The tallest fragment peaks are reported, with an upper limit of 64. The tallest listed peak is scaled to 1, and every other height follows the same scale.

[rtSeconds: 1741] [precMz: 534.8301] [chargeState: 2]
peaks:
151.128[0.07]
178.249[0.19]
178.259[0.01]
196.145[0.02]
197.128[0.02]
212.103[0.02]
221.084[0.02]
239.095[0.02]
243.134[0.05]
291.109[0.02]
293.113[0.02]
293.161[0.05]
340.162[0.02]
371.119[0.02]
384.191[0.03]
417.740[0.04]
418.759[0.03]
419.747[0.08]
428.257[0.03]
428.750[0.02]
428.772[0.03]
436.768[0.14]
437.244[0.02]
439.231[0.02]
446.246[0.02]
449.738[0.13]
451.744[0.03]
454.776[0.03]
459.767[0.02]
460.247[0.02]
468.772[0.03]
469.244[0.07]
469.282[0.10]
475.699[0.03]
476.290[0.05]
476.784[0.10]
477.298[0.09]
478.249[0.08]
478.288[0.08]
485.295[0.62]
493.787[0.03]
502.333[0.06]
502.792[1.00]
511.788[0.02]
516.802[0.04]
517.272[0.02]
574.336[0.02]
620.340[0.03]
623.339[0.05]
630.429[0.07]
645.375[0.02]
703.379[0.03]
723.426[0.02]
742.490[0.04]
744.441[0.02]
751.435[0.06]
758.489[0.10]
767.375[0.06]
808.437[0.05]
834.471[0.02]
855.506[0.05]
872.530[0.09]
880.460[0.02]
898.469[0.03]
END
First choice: VPNQKRLTL 0.99
Chemical formula: C47H85N15O13 | Monoisotopic mass: 1067.6451 Da | Error: +0.5 ppm | Explained intensity: 35% | Cleavages seen: 8 of 8 | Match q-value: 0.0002 | Protein: Long-chain-fatty-acid--CoA ligase 4 (ACSL4, O60488) | Position in protein: 617-625 | Residues whose order the peaks leave open: none
Fragment matches:
197.128: b2+
293.161: b3-H2O+
340.162: int. PNQ
418.759: b7++
428.257: y7-NH3++
436.768: y7++
439.231: b4+
469.282: b8++
476.290: y8-H2O++
476.784: y8-NH3++
485.295: y8++
502.333: y4+
630.429: y5+
723.426: b6+
758.489: y6+
855.506: y7-NH3+
872.530: y7+
Likely also present: GLM(+15.99)KKAYEL, 2+, precursor 534.79. Ions: b4+ 446.246, b5+ 574.336, y5+ 623.339, b6+ 645.375, y6+ 751.435, b7+ 808.437, y7+ 898.469

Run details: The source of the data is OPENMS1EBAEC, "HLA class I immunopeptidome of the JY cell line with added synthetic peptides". The biological material was derived from Homo sapiens. Digestion enzyme: none used. For these spectra the fragmentation method was CID.